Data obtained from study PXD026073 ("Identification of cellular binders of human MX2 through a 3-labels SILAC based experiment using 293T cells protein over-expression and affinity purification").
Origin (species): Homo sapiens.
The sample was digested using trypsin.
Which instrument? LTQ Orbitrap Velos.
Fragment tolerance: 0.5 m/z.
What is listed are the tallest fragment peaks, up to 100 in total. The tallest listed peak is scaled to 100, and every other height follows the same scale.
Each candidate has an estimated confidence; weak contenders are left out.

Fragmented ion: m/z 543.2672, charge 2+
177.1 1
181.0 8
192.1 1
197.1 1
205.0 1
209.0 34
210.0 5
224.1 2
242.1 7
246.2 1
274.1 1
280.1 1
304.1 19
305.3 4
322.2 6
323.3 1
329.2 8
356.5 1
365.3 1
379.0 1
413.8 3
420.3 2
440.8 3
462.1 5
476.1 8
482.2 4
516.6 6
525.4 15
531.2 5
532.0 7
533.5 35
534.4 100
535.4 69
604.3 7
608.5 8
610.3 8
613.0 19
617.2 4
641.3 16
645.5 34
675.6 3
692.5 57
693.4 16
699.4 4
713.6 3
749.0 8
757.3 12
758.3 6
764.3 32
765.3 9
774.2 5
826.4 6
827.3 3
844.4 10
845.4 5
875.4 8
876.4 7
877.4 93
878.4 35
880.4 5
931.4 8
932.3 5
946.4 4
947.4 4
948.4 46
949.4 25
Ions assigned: y2 (242.1) | y3 (329.2) | y4 (476.1) | y5 (604.3) | y6 (764.3) | y7 (877.4) | y8 (948.4) | b2 (209.0) | b3 (322.2) | b4 (482.2) | b5 (610.3) | b6 (757.3) | b7 (844.4) | y2-H2O (224.1) | b3-H2O (304.1) | b7-H2O (826.4) | a2 (181.0) | precursor-H2O++ (534.4) | b6 13C (758.3) | y6 13C (765.3) | b7 13C (845.4) | y7 13C (878.4) | y8 13C (949.4)
Peptide candidates:
1. HALC(cam)QFSSK(+8) (prob. 0.99)
Modifications: carbamidomethylation on C4 and a heavy SILAC label on K9
Monoisotopic mass: 1084.5215 Da
Mass error: -1.5 ppm
Matched intensity: 55%
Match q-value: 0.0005
Protein match: Interferon-induced GTP-binding protein Mx2 (MX2, P20592)
Stretches of unproven order: S8-K9